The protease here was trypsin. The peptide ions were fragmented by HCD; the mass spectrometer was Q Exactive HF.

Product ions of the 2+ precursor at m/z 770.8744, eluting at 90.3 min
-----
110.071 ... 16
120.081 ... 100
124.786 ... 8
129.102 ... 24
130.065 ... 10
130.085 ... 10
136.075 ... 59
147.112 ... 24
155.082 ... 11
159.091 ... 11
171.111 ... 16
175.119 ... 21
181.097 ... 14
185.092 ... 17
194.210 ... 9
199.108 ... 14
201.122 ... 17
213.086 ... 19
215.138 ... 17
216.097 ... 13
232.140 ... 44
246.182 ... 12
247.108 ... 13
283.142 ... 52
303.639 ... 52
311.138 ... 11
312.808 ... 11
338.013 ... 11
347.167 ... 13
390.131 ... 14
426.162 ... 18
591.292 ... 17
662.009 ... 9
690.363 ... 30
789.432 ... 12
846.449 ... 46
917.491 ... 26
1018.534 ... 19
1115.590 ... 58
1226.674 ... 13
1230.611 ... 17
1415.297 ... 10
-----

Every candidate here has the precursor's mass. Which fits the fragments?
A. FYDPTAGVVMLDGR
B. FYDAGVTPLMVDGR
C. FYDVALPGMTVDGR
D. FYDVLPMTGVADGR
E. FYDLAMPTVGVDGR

(A)
b and y ions matched: 13 for A, 8 for B, 7 for C, 7 for D and 7 for E.

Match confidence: high
Fragment ions: 175.119 (y1 +R), 232.140 (y2 +G), 347.167 (y3 +D), 591.292 (y5 +ML), 690.363 (y6 +V), 789.432 (y7 +V), 846.449 (y8 +G), 917.491 (y9 +A), 1018.534 (y10 +T), 1115.590 (y11 +P), 1230.611 (y12 +D), 311.138 (b2 +FY), 426.162 (b3 +D), 283.142 (a2), 171.111 (internal PT-CO), 181.097 (internal PT-H2O), 185.092 (internal DP-CO), 199.108 (internal PT), 213.086 (internal DP), 120.081 (imm F), 136.075 (imm Y)